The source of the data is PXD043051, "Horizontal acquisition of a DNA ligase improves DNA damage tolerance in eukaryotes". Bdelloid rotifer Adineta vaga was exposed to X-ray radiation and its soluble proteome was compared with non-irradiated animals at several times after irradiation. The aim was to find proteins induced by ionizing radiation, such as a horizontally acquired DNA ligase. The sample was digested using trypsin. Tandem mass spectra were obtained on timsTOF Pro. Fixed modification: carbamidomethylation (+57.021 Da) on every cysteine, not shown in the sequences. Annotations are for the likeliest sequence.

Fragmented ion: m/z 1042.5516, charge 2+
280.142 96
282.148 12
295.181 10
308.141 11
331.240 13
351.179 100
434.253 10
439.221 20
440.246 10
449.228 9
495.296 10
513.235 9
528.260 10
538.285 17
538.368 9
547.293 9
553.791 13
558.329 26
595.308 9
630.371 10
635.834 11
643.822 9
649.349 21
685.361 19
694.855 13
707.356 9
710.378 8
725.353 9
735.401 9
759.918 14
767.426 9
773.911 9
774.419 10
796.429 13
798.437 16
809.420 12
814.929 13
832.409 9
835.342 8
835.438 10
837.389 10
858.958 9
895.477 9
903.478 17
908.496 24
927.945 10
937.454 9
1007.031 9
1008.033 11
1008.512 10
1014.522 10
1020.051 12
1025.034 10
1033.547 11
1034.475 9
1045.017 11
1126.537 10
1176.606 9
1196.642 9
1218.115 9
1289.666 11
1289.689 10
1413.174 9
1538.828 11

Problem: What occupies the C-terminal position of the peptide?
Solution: The residue is lysine (K).

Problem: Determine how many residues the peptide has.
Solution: 18 residues.

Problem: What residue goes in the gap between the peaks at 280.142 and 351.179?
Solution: Taking the difference yields 71.037, in agreement with alanine (A), residue mass 71.037.

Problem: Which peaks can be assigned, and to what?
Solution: 439.221 is y3+, 538.285 is y4+, 685.361 is y5+, 798.437 is y6+, 1176.606 is y9+, 1289.689 is y10+, 1007.031 is y17++, 280.142 is b3+, 351.179 is b4+, 547.293 is b6+, 908.496 is b9+, 643.822 is b12++, 773.911 is b14++, 710.378 is y11-NH3++, 858.958 is y14-NH3++, 814.929 is b15-NH3++, 1033.547 is p-H2O++, 558.329 is internal-PVTFL, 774.419 is b14++ M+1

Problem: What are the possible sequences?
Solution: AHAAPVTFLYNTLFVYEK
How sure: 0.99

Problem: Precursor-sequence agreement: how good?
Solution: Theoretical m/z 1042.5462; mass error +5.2 ppm.

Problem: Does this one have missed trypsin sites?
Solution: The peptide contains none.

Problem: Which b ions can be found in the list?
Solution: b3, b4, b6, b9, b12 and b14.

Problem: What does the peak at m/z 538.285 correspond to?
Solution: mz=538.285; ion=y4+; description=the last 4 residues (VYEK), charge 1+